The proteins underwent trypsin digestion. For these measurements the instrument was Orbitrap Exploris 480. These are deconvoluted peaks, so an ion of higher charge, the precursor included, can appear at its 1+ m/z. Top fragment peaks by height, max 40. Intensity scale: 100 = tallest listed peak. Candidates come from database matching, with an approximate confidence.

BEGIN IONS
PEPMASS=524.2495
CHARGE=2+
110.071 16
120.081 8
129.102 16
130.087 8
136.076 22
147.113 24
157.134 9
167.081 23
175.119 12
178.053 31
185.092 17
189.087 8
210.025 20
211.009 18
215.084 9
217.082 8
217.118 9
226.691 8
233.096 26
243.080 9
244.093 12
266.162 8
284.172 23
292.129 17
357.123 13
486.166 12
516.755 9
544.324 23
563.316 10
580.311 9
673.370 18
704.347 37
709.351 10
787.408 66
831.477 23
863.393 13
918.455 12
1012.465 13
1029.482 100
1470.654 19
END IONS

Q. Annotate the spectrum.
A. 147.11 y1; 284.17 y2; 544.32 y4; 673.37 y5; 787.41 y6; 918.46 y7; 129.10 y1-H2O; 130.09 y1-NH3; 266.16 y2-H2O; 243.08 b2-H2O; 357.12 b3-H2O; 486.17 b4-H2O; 233.10 a2; 110.07 imm(H); 120.08 imm(F)

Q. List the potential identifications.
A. {"EMNEFIHK": 0.99}

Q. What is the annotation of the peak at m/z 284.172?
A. The peak at m/z 284.172 belongs to y2, i.e. the last 2 residues (HK), charge 1+.

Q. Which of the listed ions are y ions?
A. y1, y2, y4, y5, y6 and y7.